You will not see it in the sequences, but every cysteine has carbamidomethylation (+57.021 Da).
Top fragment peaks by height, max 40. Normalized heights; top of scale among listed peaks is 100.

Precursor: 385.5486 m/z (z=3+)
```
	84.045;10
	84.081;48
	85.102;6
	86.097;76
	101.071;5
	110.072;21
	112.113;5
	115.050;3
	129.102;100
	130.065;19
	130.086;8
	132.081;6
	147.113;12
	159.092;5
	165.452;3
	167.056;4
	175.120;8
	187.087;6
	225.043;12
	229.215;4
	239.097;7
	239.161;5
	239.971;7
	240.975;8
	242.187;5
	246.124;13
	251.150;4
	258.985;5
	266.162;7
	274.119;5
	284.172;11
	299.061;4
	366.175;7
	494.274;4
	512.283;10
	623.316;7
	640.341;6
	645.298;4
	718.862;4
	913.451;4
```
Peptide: LKSWQDLHK
Posterior probability: 0.99
Also possible: none found
PTMs: none | Chemical formula: C53H83N15O14 | Calculated monoisotopic mass: 1153.6244 Da | Precursor mass error: -0.4 ppm | Intensity explained: 71% | Backbone bonds with an ion: 5 of 8 | Protein match: Large ribosomal subunit protein uL29m (CHLREDRAFT_143749, A0ABF7PHG6) | Order taken from the database: L1-K2, S3-W4, D6-L7
Marked peaks:
129.10  y1-18
86.10  imm(L/I)
84.08  imm(K-17)
110.07  imm(H)
147.11  y1
284.17  y2
512.28  y4
84.05  imm(Q-17)
130.09  y1-17
623.32  y5-17
366.18  internal DLH
266.16  y2-18
640.34  y5
101.07  imm(Q)
242.19  b2
159.09  imm(W)
913.45  y7
494.27  y4-18

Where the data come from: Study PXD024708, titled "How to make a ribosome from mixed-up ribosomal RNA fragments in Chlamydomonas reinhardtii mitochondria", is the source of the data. This sample is of Chlamydomonas reinhardtii origin. The study characterises the mitochondrial ribosome of the green alga Chlamydomonas reinhardtii by biochemistry, cryo-EM, cryo-ET and amiRNA knockdowns. Mitoribosomes were isolated from purified mitochondria by sucrose density gradients, and gradient fractions were analysed by nanoLC-MS/MS to identify their protein composition. Only one run is deposited here. Digestion protease: trypsin. The measurements were made on Q Exactive.